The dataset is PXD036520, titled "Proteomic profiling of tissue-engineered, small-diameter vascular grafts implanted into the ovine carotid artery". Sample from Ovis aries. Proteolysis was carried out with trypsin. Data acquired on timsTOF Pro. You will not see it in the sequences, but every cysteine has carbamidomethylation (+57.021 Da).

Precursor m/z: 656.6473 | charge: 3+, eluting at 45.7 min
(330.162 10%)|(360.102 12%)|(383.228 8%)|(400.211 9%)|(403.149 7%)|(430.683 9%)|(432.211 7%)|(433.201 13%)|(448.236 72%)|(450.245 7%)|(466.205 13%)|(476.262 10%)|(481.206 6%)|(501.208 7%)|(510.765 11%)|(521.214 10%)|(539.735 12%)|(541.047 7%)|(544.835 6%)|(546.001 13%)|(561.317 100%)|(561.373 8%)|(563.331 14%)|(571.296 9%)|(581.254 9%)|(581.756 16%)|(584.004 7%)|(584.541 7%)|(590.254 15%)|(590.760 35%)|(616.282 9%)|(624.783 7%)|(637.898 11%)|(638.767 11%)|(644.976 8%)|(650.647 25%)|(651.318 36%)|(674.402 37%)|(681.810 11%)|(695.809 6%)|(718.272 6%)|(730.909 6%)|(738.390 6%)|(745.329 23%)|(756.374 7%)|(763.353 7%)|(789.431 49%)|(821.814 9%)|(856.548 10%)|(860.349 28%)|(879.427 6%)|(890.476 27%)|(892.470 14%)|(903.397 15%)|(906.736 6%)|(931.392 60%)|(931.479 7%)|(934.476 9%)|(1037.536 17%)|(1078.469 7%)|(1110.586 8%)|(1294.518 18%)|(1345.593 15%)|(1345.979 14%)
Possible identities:
- RWGTDEDAFTDILCLR	very high
Formula: C85H130N24O28S | Calculated mass: 1966.9207 Da | Precursor mass error: -0.3 ppm | Bond coverage: 10 of 15 | Protein match: Annexin A3 (ANXA3, A0AC11B6B5) | Taxon: Ovis aries
Peak annotations:
y3 448.236
y4 561.317
y5 674.402
y6 789.431
y7 890.476
y8 1037.536
b3 400.211
b5 616.282
b6 745.329
b7 860.349
b7^2 430.683
b8 931.392
b8^2 466.205
b9 1078.469
b9^2 539.735
b10^2 590.254
b11 1294.518
y8-NH3^2 510.765
b10-H2O^2 581.254
b11-H2O^2 638.767
b12-NH3^2 695.809
a8 903.397
precursor-H2O^3 650.647
int. DED 360.102
int. GTDE 403.149